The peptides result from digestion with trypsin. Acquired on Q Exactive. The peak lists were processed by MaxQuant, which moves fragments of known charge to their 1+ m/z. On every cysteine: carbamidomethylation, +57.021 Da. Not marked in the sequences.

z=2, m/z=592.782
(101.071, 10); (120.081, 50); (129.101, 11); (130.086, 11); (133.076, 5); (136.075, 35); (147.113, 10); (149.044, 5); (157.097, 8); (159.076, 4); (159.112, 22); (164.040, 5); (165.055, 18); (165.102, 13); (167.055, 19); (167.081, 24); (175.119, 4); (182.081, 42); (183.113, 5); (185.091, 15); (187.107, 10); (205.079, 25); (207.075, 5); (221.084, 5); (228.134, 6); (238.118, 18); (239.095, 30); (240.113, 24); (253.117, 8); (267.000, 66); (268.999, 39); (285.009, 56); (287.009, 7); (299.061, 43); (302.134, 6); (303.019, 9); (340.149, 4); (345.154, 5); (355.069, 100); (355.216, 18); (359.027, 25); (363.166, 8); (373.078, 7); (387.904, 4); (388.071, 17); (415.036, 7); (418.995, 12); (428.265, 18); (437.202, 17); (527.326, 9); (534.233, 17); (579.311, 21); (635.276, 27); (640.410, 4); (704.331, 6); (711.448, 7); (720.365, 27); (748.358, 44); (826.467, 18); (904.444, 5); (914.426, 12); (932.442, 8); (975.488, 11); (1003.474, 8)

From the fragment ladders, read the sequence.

Neutral precursor mass: 1183.549 Da, from m/z 592.782 at charge 2+.

Take water plus a proton (19.018) as the start and read the y series from the C-terminus:
y1 182.081: +163.063 = Y
y2 253.117: +71.036 = A
y3 340.149: +87.032 = S
y4 437.202: +97.053 = P
Remainder from the last y ion to MH+: 747.35 = a gap that this step does not resolve

b ions read from the N-terminal end; the starting point is a proton (1.007):
b? 534.233: +533.226 = a gap that this step does not resolve
b? 635.276: +101.043 = T
b? 748.358: +113.082 = L/I
b? 932.442: +184.084 = a gap, perhaps P + S
b? 1003.474: +71.032 = A
Subtracting water and the last b ion from MH+: 163.07 = Y

The steps fix {533.226}TLPSAY, where a mass stands for residues that they leave open. Read L as L or I.

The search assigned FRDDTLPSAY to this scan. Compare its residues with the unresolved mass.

FRDD accounts for the 533.226 gap (calc. 533.223).
Total: 1183.551 Da calculated, 1183.549 Da from the precursor.

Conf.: confident
Fragment ions: 182.081 [y1], 253.117 [y2], 340.149 [y3], 437.202 [y4], 534.233 [b4], 635.276 [b5], 748.358 [b6], 932.442 [b8], 1003.474 [b9], 914.426 [b8-H2O], 720.365 [a6], 904.444 [a8], 975.488 [a9], 120.081 [immonium F], 136.075 [immonium Y]